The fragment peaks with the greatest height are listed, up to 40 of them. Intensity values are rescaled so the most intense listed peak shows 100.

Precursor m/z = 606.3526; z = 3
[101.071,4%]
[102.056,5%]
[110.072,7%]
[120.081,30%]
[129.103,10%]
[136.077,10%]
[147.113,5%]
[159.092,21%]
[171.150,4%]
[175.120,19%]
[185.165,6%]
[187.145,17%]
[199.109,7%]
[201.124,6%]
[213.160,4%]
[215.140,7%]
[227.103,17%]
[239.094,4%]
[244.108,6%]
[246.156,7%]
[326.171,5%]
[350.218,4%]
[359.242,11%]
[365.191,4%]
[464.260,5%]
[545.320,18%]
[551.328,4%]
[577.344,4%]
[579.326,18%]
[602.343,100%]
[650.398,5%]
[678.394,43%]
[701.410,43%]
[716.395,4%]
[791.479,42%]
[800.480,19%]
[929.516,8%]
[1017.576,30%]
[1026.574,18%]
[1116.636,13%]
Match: TLNIHVIPEVVGWLAR (prob. 0.99)
Modifications: none
Chemical formula: C85H137N23O21
Calculated monoisotopic mass: 1816.0359 Da
Precursor mass error: +0.0 ppm
Bonds covered: 12 of 15
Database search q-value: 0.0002
Order taken from the database: T1-L2, N3-H5
Peaks accounted for: 602.343 y5; 701.410 y6; 678.394 b6; 791.479 b7; 1017.576 b9; 159.092 imm(W); 800.480 y7; 175.120 y1; 1026.574 y9; 545.320 y4; 579.326 b5; 227.103 PE internal; 187.145 a2; 1116.636 b10; 359.242 y3; 929.516 y8; 199.109 PE-28 internal; 215.140 b2; 110.072 imm(H); 246.156 y2; 244.108 GW internal; 185.165 VI-28 internal; 102.056 imm(E); 464.260 NIHV internal; 326.171 PEV internal; 650.398 a6; 350.218 IHV internal; 213.160 VI internal; 365.191 NIH internal; 551.328 a5

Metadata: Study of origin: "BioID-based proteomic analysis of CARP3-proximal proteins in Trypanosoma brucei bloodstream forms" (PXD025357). This sample is of Trypanosoma brucei origin. Recorded for this sample: material: cells; time: bloodstream form. Protein digestion was performed with trypsin. Analysis was carried out on Q Exactive. Fragment m/z values are singly charged equivalents where a charge could be assigned, and as recorded otherwise.